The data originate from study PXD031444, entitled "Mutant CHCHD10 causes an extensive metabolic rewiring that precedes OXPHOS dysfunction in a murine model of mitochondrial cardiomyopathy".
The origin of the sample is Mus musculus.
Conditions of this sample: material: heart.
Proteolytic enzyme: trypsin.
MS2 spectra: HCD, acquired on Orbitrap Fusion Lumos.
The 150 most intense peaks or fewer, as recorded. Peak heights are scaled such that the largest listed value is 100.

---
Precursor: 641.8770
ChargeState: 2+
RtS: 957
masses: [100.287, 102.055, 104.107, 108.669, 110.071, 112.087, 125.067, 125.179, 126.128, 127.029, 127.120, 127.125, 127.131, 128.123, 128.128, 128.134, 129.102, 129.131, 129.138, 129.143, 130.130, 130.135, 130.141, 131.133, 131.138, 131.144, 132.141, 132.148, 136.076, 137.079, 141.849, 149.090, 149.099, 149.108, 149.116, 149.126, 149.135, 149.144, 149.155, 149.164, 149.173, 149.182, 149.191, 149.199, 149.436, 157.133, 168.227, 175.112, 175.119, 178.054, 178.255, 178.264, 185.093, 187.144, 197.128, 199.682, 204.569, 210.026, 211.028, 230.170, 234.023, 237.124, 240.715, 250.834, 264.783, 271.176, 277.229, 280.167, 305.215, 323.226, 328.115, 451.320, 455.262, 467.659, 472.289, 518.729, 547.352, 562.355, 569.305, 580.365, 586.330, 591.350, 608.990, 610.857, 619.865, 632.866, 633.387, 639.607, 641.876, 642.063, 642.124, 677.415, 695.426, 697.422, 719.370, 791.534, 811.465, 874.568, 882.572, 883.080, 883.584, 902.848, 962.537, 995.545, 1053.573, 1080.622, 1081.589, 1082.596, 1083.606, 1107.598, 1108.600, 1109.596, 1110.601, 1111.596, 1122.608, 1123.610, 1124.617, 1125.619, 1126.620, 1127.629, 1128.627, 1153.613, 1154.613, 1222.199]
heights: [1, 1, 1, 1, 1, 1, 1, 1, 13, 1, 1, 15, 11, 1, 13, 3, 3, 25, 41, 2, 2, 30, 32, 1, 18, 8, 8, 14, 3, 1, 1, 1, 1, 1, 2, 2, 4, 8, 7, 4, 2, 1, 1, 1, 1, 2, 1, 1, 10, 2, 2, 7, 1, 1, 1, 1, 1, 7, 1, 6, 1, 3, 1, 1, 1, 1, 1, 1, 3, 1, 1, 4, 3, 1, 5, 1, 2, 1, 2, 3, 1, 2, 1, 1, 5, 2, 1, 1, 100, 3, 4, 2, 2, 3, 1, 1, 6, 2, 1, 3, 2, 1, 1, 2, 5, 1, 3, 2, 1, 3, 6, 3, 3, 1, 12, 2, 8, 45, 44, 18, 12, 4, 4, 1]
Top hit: TYK[+304.2071]NPSLR (confident)
Calculated mass: 1281.7366 Da; Backbone bonds with an ion: 5 of 7; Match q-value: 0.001; Residues the ladder does not order: Y2-K3, P5-S6
Matched peaks: imm. R-NH3 (112.087) | reporter ion (126.128) | reporter ion (127.120) | reporter ion (127.125) | reporter ion (127.131) | reporter ion (128.123) | reporter ion (128.128) | reporter ion (128.134) | reporter ion (129.131) | reporter ion (129.138) | reporter ion (129.143) | reporter ion (130.130) | reporter ion (130.135) | reporter ion (130.141) | reporter ion (131.133) | reporter ion (131.138) | reporter ion (131.144) | reporter ion (132.141) | reporter ion (132.148) | imm. Y (136.076) | imm. Y isotope (137.079) | y1+ (175.119) | a2+ (237.124) | y2-NH3+ (271.176) | whole tag (305.215) | y4-NH3+ (455.262) | y4+ (472.289) | y5-NH3+ (569.305) | y5+ (586.330) | y7++ (591.350) | parent-H2O++ (632.866) | parent++ (641.876) | b3+ (697.422) | b4+ (811.465) | b6+ (995.545)